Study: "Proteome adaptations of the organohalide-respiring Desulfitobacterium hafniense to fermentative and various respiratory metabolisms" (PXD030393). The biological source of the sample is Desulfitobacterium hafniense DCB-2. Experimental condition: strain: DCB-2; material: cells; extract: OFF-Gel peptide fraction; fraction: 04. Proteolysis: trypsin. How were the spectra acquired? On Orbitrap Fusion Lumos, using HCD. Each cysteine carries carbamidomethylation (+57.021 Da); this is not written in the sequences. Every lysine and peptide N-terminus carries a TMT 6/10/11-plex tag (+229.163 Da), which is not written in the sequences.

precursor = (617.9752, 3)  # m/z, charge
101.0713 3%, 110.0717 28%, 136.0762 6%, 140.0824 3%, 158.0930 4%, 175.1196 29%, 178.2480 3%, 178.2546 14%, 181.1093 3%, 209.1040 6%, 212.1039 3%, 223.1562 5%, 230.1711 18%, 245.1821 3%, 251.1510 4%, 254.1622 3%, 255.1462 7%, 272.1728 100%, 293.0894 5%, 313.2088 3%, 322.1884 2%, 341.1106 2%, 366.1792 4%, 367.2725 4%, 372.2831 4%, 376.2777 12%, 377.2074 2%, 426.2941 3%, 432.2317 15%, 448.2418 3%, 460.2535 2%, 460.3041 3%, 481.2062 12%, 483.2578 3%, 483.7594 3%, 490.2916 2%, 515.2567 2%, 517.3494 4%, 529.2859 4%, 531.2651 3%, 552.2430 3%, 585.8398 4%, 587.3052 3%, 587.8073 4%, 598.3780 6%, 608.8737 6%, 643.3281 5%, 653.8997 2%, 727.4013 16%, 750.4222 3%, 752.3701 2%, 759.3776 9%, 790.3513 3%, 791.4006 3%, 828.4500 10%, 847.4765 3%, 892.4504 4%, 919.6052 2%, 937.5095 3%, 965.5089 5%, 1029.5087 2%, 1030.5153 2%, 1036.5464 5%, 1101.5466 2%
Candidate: M[+15.9949]IWDTHAHLDDPR (very high, 99%)
Modifications: oxidation on M1 | Elemental formula: C78[13C]4H123N22[15N]O24S | Calculated mass: 1850.8937 Da | Error: +5.5 ppm | Bonds covered: 8 of 12 | From protein: Hydrolase, TatD family (Dhaf_0068, B8FY32) | Position in protein: 1-13 | Order not fixed by the main ion series: W3-D4, H8-D11
Peak labels:
- y1, 175.1196
- y2, 272.1728
- y6, 752.3701
- y9^2, 531.2651
- b1, 377.2074
- b2, 490.2916
- b4, 791.4006
- b5, 892.4504
- b6, 1029.5087
- b6^2, 515.2567
- y1-NH3, 158.0930
- y2-H2O, 254.1622
- y2-NH3, 255.1462
- b2-CH4SO, 426.2941
- b4-CH4SO, 727.4013
- b5-CH4SO, 828.4500
- b6-CH4SO, 965.5089
- b7-CH4SO, 1036.5464
- internal HA-CO, 181.1093
- internal HA, 209.1040
- internal HL-CO, 223.1562
- internal HL, 251.1510
- internal AHL, 322.1884
- internal HLD, 366.1792
- internal HLDD, 481.2062
- imm. H, 110.0717
- tag ion, 230.1711
- b6 iso1, 1030.5153